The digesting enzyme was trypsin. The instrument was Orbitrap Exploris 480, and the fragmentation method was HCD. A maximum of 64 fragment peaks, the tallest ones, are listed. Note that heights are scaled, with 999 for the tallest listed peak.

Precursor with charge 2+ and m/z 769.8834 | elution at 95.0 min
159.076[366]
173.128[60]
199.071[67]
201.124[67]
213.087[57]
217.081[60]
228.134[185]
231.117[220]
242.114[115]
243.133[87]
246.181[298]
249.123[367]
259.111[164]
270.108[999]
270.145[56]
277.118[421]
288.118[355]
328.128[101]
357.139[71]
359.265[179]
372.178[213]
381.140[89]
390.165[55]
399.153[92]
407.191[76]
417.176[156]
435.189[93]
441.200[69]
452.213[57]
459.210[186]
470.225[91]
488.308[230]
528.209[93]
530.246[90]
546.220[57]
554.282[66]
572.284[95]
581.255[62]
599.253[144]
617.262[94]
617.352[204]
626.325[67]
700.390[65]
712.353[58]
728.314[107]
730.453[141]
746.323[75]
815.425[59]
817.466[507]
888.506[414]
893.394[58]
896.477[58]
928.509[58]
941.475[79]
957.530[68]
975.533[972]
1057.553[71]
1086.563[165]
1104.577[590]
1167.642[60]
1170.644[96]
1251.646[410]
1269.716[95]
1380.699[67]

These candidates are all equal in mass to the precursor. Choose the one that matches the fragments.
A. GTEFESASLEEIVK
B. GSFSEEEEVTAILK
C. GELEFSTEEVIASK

A

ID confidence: 0.99
Assigned peaks:
b2: 159.08
int SL-CO: 173.13
int ES-H2O: 199.07
int SL: 201.12
int ES: 217.08
int LE: 243.13
y2: 246.18
int EF-CO: 249.12
b3-H2O: 270.11
int EF: 277.12
b3: 288.12
y3: 359.27
int LEE: 372.18
a4: 407.19
b4-H2O: 417.18
b4: 435.19
int SLEE: 459.21
y4: 488.31
b5-H2O: 546.22
y5: 617.35
y11²⁺: 626.33
y7: 817.47
y8: 888.51
y9-H2O: 957.53
y9: 975.53
y10-H2O: 1086.56
y10: 1104.58
y11: 1251.65
y12: 1380.70